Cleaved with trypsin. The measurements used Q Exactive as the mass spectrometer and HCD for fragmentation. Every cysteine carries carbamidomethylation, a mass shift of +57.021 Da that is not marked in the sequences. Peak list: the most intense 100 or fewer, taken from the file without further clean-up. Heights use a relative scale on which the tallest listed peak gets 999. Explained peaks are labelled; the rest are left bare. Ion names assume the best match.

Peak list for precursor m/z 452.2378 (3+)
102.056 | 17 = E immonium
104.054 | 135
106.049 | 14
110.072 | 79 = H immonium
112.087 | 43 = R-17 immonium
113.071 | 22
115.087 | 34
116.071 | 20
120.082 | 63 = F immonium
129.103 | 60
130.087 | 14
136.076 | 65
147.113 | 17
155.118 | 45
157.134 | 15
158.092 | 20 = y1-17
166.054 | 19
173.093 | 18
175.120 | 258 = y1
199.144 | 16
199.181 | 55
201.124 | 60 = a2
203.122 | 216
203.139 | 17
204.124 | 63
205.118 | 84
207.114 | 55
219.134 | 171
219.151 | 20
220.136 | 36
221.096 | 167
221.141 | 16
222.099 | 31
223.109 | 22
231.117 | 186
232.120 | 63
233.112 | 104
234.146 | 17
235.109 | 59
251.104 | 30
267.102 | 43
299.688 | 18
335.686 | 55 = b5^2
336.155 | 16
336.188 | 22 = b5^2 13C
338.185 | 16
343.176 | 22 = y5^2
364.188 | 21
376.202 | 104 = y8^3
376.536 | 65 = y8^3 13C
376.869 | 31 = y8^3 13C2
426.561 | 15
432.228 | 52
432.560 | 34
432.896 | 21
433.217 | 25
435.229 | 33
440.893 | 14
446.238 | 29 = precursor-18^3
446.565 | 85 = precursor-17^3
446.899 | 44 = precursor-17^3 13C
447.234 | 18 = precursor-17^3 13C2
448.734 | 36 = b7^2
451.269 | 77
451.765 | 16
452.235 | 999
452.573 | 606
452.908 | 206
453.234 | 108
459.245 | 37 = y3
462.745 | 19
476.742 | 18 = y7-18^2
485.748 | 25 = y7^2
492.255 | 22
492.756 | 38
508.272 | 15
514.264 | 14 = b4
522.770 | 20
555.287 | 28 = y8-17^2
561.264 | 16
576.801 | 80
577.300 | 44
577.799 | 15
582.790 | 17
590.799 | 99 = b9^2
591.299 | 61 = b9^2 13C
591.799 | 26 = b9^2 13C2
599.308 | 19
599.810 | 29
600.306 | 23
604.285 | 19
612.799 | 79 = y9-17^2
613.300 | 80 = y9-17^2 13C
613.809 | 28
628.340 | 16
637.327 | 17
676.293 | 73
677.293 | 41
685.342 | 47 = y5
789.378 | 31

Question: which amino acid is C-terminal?
Arginine, i.e. R.

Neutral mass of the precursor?
In daltons, 1353.692, from (m/z − 1.00728) × 3.

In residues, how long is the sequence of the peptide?
Residue count: 10.

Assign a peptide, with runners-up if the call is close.
  LDRERPEFHR [0.99]